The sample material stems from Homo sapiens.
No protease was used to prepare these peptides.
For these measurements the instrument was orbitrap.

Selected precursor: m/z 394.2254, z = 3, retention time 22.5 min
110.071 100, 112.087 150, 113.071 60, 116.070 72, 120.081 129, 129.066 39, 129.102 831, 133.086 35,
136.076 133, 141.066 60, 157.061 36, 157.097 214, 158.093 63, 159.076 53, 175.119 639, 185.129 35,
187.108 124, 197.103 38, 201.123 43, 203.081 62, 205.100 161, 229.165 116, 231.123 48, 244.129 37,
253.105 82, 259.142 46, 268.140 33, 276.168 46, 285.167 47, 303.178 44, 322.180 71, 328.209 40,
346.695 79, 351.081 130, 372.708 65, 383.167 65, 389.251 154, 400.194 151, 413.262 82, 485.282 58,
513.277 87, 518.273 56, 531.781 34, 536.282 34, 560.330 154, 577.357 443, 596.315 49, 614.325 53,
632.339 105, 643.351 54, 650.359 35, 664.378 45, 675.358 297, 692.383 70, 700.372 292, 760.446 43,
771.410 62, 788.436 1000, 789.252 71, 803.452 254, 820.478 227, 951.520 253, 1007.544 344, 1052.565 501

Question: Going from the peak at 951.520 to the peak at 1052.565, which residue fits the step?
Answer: A gap of 101.045 fits threonine (T), residue mass 101.048.

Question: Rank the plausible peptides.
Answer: KTMKDFVRR (prob. 99%)

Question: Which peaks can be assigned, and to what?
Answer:
m/z 112.09: Imm-R-NH3
m/z 120.08: Imm-F
m/z 158.09: y1-NH3
m/z 175.12: y1
m/z 346.70: y5++
m/z 413.26: y3-NH3
m/z 518.27: y8-NH3++
m/z 560.33: y4-NH3
m/z 577.36: y4
m/z 675.36: y5-NH3
m/z 692.38: y5
m/z 803.45: y6-NH3
m/z 820.48: y6
m/z 951.52: y7
m/z 1052.57: y8